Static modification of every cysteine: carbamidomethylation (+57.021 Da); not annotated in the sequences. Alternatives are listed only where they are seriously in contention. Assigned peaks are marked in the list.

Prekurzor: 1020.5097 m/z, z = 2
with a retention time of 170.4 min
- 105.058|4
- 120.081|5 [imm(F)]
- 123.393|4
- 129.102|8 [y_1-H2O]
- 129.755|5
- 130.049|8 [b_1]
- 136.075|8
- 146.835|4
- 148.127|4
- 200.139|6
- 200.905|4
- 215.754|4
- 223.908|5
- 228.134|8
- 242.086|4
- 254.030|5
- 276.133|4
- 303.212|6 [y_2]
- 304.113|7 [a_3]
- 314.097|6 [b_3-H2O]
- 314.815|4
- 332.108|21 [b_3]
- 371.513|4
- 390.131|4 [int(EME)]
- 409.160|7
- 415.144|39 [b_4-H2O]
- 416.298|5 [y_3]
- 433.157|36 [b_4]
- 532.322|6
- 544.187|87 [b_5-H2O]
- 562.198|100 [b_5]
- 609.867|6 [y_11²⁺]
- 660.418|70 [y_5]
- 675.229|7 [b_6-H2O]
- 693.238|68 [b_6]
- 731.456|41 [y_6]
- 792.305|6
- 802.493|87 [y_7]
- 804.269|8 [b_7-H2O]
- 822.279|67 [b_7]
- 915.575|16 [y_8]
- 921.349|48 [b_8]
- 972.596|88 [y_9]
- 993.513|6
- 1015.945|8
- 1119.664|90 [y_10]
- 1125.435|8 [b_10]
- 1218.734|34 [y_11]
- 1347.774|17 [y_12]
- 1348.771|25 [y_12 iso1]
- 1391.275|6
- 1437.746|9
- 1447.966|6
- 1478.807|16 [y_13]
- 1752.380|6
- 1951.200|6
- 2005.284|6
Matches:
  [Acetyl]-SSDTEMEVFGIAAPFLRK	99%
Modified residues: acetylation on the N-terminus
Precursor mass error: +0.7 ppm
Matched intensity: 87%
Bond coverage: 14 of 17
Protein: Myosin-3 (MYH3, P11055)
Protein positions: 2-19
Observed mass: 2039.005 Da
Stretches of unproven order: S2-D3, P14-F15, R17-K18

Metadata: The sample was sourced from Homo sapiens. The protease here was trypsin. Fragmentation mode: HCD.